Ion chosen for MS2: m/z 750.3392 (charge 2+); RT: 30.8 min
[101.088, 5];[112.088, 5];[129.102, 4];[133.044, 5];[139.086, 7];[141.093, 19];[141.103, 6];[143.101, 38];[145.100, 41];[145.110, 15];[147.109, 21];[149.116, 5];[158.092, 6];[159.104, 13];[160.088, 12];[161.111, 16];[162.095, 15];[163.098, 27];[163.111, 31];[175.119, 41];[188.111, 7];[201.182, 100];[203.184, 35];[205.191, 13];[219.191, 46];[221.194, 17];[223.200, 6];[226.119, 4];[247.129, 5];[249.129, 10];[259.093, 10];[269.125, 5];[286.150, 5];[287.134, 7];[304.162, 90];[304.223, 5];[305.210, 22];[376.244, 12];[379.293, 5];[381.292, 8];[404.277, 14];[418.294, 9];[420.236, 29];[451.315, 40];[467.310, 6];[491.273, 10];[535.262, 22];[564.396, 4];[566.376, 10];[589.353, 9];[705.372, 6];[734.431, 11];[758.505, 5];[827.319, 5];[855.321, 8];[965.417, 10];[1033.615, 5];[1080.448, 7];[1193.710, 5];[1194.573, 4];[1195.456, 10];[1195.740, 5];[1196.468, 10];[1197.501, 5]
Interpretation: (+304.21)-DN(+0.98)C(+57.02)C(+57.02)ILDER, probability 0.99
Modifications: an iTRAQ 8-plex tag on the N-terminus, deamidation on N2, carbamidomethylation on C3 and carbamidomethylation on C4 | Calculated mass: 1498.6699 Da | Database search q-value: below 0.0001 | Source protein: Fibrinogen gamma chain (FGG, P02679) | Organism: Homo sapiens | Observed mass: 1498.664 Da | Stretches of unproven order: I5-D7
Fragment annotation:
* 112.088 = R-NH3 immonium
* 133.044 = C(cam) immonium
* 158.092 = y1-NH3+
* 175.119 = y1+
* 286.150 = y2-H2O+
* 287.134 = y2-NH3+
* 304.162 = y2+
* 305.210 = tag ion
* 420.236 = b1+
* 535.262 = b2+
* 855.321 = b4+
* 965.417 = y7+
* 1080.448 = y8+

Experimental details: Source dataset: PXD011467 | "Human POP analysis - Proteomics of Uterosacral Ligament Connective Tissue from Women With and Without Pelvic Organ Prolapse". The material is from Homo sapiens. Sample conditions: material: uterosacral ligament connective tissue. Enzyme: trypsin. These spectra were measured on Q Exactive.